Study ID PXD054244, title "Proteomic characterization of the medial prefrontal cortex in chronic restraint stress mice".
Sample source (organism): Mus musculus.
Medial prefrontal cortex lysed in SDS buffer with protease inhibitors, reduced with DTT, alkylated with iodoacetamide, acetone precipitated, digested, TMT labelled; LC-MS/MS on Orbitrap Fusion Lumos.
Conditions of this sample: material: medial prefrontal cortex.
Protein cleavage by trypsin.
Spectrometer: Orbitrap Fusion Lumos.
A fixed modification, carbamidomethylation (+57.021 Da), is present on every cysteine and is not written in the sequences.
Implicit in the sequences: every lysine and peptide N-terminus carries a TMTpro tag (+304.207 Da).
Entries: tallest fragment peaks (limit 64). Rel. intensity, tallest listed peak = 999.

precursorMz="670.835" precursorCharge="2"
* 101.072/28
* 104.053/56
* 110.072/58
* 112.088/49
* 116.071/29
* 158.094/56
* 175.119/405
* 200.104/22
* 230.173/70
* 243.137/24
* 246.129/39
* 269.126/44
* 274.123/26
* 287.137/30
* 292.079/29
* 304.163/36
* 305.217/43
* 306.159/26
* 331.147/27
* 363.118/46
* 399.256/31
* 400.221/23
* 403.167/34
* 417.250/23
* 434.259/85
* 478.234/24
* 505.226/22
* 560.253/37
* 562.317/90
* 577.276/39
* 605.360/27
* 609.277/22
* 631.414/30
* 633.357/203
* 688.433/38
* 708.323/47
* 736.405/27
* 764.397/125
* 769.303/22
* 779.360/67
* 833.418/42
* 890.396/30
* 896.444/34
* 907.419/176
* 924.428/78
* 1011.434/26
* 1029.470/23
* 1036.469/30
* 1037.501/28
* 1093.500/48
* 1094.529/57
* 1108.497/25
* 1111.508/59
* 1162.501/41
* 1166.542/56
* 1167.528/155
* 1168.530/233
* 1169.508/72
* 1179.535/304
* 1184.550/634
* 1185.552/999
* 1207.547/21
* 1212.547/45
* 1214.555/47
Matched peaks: 175.119 y1, 304.163 y2, 417.250 y3, 577.276 y4, 708.323 y5, 779.360 y6, 907.419 y7, 434.259 b1, 562.317 b2, 633.357 b3, 764.397 b4, 924.428 b5, 1037.501 b6, 1166.542 b7, 158.094 y1-NH3, 287.137 y2-NH3, 400.221 y3-NH3, 560.253 y4-NH3, 890.396 y7-NH3, 605.360 a3, 736.405 a4, 331.147 int. QAM, 363.118 int. AMC, 403.167 int. CLE, 101.072 imm(Q), 104.053 imm(M), 112.088 imm(R-NH3), 305.217 whole tag
Leading candidate: EQAMCLER
Confidence: 0.99
Calculated mass: 1339.6549 Da
Explained intensity: 36%
Bonds covered: 7 of 7
Protein match: Pituitary adenylate cyclase-activating polypeptide type I receptor (Adcyap1r1, P70205)